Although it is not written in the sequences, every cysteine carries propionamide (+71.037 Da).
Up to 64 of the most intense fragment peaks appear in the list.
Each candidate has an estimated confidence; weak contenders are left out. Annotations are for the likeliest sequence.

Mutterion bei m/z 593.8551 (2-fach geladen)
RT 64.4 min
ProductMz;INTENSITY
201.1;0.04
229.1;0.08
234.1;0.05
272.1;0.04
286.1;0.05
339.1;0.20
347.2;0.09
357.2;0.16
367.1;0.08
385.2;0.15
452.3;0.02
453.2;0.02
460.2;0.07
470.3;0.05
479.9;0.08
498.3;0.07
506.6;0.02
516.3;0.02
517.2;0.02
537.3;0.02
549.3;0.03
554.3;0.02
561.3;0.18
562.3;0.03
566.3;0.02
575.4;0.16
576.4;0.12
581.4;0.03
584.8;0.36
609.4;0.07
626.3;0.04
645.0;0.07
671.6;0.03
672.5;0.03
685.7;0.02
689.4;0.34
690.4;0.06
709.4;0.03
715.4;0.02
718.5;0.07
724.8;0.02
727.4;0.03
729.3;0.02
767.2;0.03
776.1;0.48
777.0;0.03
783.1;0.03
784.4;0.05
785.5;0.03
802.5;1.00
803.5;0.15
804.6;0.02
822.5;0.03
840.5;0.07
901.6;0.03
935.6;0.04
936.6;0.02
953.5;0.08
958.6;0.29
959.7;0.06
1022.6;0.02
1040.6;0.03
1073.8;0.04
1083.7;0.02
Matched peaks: 234.1 -> y2 +SK; 347.2 -> y3 +L; 460.2 -> y4 +L; 561.3 -> y5 +T; 689.4 -> y6 +Q; 802.5 -> y7 +L; 901.6 -> y8 +V; 958.6 -> y9 +G; 479.9 -> y9 2+; 229.1 -> b2 +LD; 286.1 -> b3 +G; 385.2 -> b4 +V; 498.3 -> b5 +L; 626.3 -> b6 +Q; 727.4 -> b7 +T; 840.5 -> b8 +L; 953.5 -> b9 +L; 1040.6 -> b10 +S; 672.5 -> y6-NH3; 367.1 -> b4-H2O; 709.4 -> b7-H2O; 822.5 -> b8-H2O; 935.6 -> b9-H2O; 1022.6 -> b10-H2O; 201.1 -> a2; 357.2 -> a4; 470.3 -> a5; 584.8 -> p-H2O 2+; 562.3 -> y5 isotope; 690.4 -> y6 isotope; 803.5 -> y7 isotope; 959.7 -> y9 isotope
Peptide call: LDGVLQTLLSK
Estimated confidence: 99%
Elemental formula: C53H95N13O17
Precursor error: -1.0 ppm
Share of listed intensity explained: 68%
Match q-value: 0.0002
Neutral mass: 1185.696 Da

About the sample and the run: The sample: run type: fraction series; organism: Methanosaeta and Candidatus Velamenicoccus archaeovorus (enrichment culture); material: cells; medium: methanogenic medium with limonene as carbon source; extract: 10 000 S pellet (10kS cells); fraction: gel slice 02. Digest: trypsin. Data were collected with CID fragmentation on LTQ Orbitrap Velos. Low-resolution MS/MS; allow 0.5 m/z on fragment masses.